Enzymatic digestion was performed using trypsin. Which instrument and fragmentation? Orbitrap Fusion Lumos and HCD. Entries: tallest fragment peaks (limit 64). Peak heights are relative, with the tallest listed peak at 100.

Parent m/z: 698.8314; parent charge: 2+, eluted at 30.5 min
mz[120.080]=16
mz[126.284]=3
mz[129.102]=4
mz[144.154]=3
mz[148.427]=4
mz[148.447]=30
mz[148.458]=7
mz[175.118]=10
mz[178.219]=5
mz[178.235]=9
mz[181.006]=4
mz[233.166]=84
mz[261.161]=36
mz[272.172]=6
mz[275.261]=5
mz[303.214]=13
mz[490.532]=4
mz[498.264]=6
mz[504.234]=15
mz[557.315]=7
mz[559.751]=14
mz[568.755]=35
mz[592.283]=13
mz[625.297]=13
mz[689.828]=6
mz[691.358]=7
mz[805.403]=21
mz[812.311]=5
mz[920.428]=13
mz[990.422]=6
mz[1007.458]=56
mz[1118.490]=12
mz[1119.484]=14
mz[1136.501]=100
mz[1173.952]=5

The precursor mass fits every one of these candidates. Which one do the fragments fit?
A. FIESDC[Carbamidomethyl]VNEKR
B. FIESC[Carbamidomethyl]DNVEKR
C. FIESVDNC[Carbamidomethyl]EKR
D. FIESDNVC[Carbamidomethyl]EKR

D, sequence FIESDNVC[Carbamidomethyl]EKR. b and y ions that find a matching peak: 10 for A, 9 for B, 10 for C and 12 for D.

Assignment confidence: 99%
Peak identities:
175.118	y1
303.214	y2
592.283	y4
691.358	y5
805.403	y6
920.428	y7
1007.458	y8
504.234	y8++
1136.501	y9
568.755	y9++
625.297	y10++
261.161	b2
1118.490	y9-H2O
1119.484	y9-NH3
559.751	y9-H2O++
233.166	a2
689.828	precursor-H2O++
120.080	Imm-F